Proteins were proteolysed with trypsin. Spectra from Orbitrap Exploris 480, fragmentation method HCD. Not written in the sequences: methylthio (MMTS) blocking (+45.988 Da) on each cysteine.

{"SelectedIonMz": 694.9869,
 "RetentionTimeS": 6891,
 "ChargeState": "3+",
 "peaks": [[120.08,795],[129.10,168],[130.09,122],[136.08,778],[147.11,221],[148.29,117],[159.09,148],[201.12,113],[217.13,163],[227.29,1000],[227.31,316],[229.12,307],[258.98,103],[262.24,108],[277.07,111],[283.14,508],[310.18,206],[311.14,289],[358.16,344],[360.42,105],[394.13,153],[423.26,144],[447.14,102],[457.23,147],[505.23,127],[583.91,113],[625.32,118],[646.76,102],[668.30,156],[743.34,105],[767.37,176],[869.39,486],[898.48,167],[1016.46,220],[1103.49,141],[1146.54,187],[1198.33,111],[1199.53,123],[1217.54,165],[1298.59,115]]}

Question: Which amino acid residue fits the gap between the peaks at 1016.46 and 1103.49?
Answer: The gap equals 87.03 and corresponds to serine (S), which has a residue mass of 87.03.

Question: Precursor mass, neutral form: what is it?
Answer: It comes to 2081.939 Da, via (m/z − 1.00728) × 3.

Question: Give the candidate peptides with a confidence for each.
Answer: YFVEEVVNSFDESDLYK
Confidence in the match: confident, 99%
Next best: none close

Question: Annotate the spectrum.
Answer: {"y1": 147.11, "y2": 310.18, "y3": 423.26, "y5": 625.32, "y7": 869.39, "y8": 1016.46, "y9": 1103.49, "y10": 1217.54, "b2": 311.14, "b5": 668.30, "b6": 767.37, "y1-H2O": 129.10, "y1-NH3": 130.09, "y10-H2O": 1199.53, "y11-H2O": 1298.59, "a2": 283.14, "int. VE-CO": 201.12, "int. VE": 229.12, "int. VEE": 358.16, "int. VEEV": 457.23, "int. FVEE": 505.23, "imm(F)": 120.08, "imm(Y)": 136.08}

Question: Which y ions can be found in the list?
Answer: y1, y2, y3, y5, y7, y8, y9 and y10.

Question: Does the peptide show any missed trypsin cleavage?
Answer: No site was missed.